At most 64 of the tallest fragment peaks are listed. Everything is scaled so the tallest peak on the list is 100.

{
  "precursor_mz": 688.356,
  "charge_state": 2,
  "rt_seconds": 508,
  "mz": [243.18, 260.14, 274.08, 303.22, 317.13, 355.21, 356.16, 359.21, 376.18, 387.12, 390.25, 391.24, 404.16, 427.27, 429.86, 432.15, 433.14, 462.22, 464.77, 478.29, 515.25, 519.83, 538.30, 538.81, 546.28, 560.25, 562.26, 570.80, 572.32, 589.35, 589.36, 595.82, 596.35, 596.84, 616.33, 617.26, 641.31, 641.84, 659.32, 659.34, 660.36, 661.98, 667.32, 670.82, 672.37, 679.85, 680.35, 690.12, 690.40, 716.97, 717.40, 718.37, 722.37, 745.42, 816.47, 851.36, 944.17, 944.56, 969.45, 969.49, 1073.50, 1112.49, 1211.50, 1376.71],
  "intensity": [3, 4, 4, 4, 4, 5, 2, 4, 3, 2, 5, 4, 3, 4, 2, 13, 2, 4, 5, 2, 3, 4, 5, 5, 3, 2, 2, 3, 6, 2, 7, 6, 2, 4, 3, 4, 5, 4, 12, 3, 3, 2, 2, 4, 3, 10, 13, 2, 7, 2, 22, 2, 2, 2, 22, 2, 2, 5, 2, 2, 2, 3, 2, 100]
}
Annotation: y2 303.22 | y3 390.25 | y5 589.35 | y6 717.40 | y7 816.47 | y8 944.56 | y9++ 538.30 | y10++ 595.82 | b5 432.15 | b6 560.25 | b7 659.32 | b11 1073.50 | y5-NH3 572.32 | b7-H2O 641.31 | b10-NH3 969.45 | a5 404.16 | p-NH3++ 679.85 | KVQA internal 427.27 | p-NH3++ isotope 680.35
Call: GGADMKVQAQSKR
Confidence: secure, 99%
Modifications: none
Formula: C55H98N20O19S
Calculated monoisotopic mass: 1374.7038 Da
Matched intensity: 37%
Protein's organism: Brucella abortus
Neutral mass: 1374.697 Da

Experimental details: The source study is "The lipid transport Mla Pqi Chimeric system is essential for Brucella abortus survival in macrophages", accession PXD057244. Sample from Brucella abortus. Sample details: material: cell lysate; extract: Strep-tag affinity pull-down of MpcA (MagStrep XT beads). Protein cleavage by trypsin. Acquisition instrument: timsTOF Pro.